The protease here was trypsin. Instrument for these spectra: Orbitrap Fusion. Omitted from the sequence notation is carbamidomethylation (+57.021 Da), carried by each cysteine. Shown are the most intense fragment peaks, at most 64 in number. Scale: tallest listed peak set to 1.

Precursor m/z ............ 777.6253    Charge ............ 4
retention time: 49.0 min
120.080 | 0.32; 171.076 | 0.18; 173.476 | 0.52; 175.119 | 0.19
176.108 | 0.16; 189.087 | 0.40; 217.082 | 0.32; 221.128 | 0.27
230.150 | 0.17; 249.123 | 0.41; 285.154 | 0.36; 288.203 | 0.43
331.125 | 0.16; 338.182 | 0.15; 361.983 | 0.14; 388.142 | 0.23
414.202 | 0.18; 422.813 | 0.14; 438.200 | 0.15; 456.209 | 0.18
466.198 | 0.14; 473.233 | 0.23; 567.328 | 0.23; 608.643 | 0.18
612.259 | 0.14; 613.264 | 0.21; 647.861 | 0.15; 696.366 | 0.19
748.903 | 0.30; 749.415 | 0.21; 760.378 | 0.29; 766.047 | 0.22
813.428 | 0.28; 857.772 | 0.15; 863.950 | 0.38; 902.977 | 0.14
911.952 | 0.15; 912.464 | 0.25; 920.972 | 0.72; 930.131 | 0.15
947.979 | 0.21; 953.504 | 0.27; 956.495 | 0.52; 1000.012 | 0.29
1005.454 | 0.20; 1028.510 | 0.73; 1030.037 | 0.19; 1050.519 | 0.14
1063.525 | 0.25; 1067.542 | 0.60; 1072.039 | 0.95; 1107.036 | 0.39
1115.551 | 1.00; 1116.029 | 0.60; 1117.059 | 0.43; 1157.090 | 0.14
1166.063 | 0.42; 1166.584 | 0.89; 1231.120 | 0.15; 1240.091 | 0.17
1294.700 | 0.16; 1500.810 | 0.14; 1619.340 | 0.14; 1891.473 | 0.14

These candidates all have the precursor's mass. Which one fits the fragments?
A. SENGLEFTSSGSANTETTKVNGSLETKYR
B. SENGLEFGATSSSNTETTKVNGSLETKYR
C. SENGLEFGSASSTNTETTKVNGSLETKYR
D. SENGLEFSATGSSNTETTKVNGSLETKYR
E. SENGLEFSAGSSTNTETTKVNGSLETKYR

A - SENGLEFTSSGSANTETTKVNGSLETKYR.

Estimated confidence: 99%
Marked peaks:
imm(F): 120.080
y1: 175.119
a2: 189.087
b2: 217.082
int(FT-CO): 221.128
int(TK): 230.150
int(FT): 249.123
int(NGL): 285.154
b3: 331.125
y2: 338.182
b4: 388.142
int(ENGL): 414.202
y4: 567.328
b6-H2O: 612.259
y11 2+: 647.861
y5: 696.366
y13 2+: 748.903
y14 2+: 813.428
y15 2+: 863.950
y16-H2O 2+: 911.952
y16-NH3 2+: 912.464
y16 2+: 920.972
y17-NH3 2+: 947.979
y8: 953.504
y17 2+: 956.495
y18 2+: 1000.012
y19 2+: 1028.510
y9-NH3: 1050.519
y20-NH3 2+: 1063.525
y9: 1067.542
y20 2+: 1072.039
y21-NH3 2+: 1107.036
y21 2+: 1115.551
y22-H2O 2+: 1157.090
y22 2+: 1166.063
y11: 1294.700